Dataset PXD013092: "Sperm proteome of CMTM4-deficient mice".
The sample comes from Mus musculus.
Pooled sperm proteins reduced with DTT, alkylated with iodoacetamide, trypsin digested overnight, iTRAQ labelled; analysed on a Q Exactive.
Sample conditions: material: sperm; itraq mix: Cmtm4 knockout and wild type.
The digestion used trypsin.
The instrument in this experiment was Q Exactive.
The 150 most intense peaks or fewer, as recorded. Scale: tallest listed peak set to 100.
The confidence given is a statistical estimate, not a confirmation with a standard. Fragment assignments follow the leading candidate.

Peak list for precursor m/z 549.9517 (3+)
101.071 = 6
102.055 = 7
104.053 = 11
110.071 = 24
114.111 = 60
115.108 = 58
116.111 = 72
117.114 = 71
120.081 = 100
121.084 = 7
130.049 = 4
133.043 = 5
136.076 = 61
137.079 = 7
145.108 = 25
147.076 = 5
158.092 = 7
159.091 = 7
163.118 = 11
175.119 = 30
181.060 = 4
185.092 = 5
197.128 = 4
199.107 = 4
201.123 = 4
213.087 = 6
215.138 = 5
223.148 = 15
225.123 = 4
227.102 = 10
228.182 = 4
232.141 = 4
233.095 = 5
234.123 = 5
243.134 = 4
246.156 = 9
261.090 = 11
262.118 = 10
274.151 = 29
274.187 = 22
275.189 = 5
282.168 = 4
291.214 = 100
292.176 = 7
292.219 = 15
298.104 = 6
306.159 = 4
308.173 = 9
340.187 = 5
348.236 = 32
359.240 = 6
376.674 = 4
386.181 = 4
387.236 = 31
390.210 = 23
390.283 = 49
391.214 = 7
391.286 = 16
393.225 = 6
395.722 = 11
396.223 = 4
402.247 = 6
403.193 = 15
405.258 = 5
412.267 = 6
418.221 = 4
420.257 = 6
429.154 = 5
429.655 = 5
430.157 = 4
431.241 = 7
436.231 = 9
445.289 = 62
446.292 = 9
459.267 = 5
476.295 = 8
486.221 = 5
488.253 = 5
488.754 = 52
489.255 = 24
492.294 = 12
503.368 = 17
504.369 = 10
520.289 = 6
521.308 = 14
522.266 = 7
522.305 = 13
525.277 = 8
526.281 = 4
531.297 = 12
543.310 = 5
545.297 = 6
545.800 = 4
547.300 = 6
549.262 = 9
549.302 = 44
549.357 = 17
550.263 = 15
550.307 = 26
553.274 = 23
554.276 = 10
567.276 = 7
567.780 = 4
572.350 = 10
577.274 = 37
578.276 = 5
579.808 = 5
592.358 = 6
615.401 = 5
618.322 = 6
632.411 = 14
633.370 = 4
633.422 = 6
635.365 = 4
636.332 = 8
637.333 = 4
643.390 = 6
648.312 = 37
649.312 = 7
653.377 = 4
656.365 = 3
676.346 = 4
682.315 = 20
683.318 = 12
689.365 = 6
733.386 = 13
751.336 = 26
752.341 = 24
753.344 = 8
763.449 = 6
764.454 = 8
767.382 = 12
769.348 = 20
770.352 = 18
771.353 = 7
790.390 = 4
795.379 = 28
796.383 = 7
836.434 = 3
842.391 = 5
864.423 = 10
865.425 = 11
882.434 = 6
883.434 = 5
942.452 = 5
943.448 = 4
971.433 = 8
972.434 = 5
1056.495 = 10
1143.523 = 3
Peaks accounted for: 291.214 (y1 +K(itraq4)), 348.236 (y2 +G), 445.289 (y3 +P), 223.148 (y3 2+), 592.358 (y4 +F), 308.173 (b1 +(itraq4)-Y), 577.274 (b4 +GPD), 648.312 (b5 +A), 795.379 (b6 +F), 942.452 (b7 +F), 1056.495 (b8 +N), 274.187 (y1-NH3), 767.382 (a6), 120.081 (immonium F), 136.076 (immonium Y), 145.108 (cleaved tag), 114.111 (reporter ion), 115.108 (reporter ion), 116.111 (reporter ion), 117.114 (reporter ion), 121.084 (immonium F 13C), 137.079 (immonium Y 13C), 275.189 (y1-NH3 13C), 292.219 (y1 13C), 446.292 (y3 13C), 578.276 (b4 13C), 649.312 (b5 13C), 796.383 (b6 13C), 943.448 (b7 13C)
First choice: (itraq4)-YGPDAFFNFPGK(itraq4)
Reliability: 99%
Modifications: an iTRAQ 4-plex tag on the N-terminus and an iTRAQ 4-plex tag on K12
Chemical formula: C75[13C]6H110N16[15N]2O19
Intensity explained: 43%
Bond coverage: 9 of 11
Taxon: Mus musculus
Order taken from the database: G2-D4